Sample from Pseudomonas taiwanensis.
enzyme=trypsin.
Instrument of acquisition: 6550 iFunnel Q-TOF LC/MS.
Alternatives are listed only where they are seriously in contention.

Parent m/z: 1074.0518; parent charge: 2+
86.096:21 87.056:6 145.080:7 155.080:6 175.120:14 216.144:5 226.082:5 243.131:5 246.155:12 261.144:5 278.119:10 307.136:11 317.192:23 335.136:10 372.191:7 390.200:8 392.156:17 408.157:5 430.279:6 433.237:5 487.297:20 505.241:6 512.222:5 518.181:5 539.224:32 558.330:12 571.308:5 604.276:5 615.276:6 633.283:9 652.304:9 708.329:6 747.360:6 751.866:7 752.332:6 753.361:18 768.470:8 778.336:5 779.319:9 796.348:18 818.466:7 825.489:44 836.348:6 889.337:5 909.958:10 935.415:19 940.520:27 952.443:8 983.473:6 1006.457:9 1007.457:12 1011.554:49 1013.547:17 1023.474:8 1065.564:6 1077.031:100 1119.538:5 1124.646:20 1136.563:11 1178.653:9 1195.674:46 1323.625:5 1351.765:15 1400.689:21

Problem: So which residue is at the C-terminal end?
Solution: R, arginine.

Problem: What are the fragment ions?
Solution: y1 +R 175.120, y2 +A 246.155, y3 +A 317.192, y4 +L 430.279, y5 +G 487.297, y6 +A 558.330, y8 +PL 768.470, y9 +G 825.489, y10 +D 940.520, y11 +A 1011.554, y12 +I 1124.646, y13 +A 1195.674, y15 +GV 1351.765, b3 +EFL 390.200, b5 +EN 633.283, b6 +Y 796.348, b8 +GV 952.443, b9 +A 1023.474, b10 +I 1136.563, y13-NH3 1178.653, b3-H2O 372.191, b5-H2O 615.276, b6-H2O 778.336, b6-NH3 779.319, b7-NH3 836.348, b8-NH3 935.415, b9-NH3 1006.457, b10-NH3 1119.538, int GP 155.080, int LE 243.131, int NYG 335.136, immonium L/I 86.096, immonium N 87.056

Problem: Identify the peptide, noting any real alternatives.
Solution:
- EFLENYGVAIADGPLAGLAAR (confidence 0.99)

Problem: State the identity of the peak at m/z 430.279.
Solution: Ion y4 is the peak at m/z 430.279: the last 4 residues (LAAR), charge 1+.

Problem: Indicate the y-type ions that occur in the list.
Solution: y1, y2, y3, y4, y5, y6, y8, y9, y10, y11, y12, y13 and y15.

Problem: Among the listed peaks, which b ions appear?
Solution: b3, b5, b6, b8, b9 and b10.

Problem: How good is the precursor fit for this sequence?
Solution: Calculated m/z 1074.0602 implies an error of -7.8 ppm.